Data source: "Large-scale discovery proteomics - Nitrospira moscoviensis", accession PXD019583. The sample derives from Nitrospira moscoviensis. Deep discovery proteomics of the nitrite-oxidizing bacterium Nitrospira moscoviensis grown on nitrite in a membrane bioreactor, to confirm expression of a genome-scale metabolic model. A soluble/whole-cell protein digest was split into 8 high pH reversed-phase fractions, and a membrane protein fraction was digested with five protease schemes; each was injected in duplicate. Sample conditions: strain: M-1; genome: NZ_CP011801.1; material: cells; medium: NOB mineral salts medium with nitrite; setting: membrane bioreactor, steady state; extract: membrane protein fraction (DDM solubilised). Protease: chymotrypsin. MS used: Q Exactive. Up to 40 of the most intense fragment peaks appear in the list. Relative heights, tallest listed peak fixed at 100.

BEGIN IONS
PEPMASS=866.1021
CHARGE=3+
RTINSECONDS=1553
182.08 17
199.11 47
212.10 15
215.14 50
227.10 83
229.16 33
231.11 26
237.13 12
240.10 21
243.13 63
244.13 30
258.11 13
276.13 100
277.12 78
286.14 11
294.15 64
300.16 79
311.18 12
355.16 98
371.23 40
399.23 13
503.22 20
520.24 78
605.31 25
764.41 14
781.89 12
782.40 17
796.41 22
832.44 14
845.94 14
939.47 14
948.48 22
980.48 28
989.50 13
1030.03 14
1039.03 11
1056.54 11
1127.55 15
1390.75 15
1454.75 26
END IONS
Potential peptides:
* LEGVPNVQRM(+15.99)NTVHVGETVPEQF [highly likely, 90%]
PTMs: oxidation on M10; Precursor error: +3.6 ppm; Explained intensity: 80%; Cleavages seen: 9 of 22; Protein: Bacterioferritin (bfrB, A0A0K2G8K8); Location: 65-87; Order not shown by the fragments: L1-E2, P5-V13, G16-T18, P20-E21, Q22-F23
Interpreted peaks: internal PE-28 at 199.11, internal PN at 212.10, a2 at 215.14, internal PE at 227.10, internal VH at 237.13, internal EQ-18 at 240.10, b2 at 243.13, internal EQ at 258.11, y2-18 at 276.13, y2-17 at 277.12, internal EGV at 286.14, y2 at 294.15, b3 at 300.16, internal PEQ at 355.16, a4 at 371.23, b4 at 399.23, y4-17 at 503.22, y4 at 520.24, b14(2+) at 796.41, b15(2+) at 845.94, b18-18(2+) at 980.48, b18(2+) at 989.50, b19-18(2+) at 1030.03, b19(2+) at 1039.03, b13-64 at 1390.75, b13 at 1454.75